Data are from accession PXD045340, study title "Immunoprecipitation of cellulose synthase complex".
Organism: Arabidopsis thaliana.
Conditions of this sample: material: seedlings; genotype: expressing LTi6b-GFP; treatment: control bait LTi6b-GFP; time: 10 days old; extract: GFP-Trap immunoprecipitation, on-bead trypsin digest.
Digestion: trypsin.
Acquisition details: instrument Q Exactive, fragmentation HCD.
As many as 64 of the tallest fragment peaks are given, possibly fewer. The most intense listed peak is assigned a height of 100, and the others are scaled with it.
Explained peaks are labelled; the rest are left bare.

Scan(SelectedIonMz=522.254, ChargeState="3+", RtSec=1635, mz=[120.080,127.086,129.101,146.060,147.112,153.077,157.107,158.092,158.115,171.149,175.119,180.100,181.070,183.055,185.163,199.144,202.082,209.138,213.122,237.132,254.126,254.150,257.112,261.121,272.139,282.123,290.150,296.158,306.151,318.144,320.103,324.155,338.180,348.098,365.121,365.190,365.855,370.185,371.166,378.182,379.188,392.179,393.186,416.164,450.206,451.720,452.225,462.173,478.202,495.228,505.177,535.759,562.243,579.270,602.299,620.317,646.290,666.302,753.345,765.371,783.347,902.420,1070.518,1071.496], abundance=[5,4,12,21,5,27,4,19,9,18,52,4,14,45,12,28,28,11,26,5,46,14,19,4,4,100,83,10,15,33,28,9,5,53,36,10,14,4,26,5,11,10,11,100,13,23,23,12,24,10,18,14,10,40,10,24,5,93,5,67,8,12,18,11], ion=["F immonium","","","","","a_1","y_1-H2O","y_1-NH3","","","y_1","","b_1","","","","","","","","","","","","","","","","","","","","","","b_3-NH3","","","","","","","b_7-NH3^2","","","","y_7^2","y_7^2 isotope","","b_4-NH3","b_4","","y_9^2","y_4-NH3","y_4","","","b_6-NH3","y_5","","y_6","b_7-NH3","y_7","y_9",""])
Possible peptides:
  [Carbamyl]-HSNIPAHVSPC[Carbamidomethyl]FR	strong, 85%
Elemental formula: C67H101N23O19S
Monoisotopic mass: 1563.7365 Da
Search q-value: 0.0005
Measured neutral mass: 1563.740 Da
Order taken from the database: S2-I4, P5-A6, P10-F12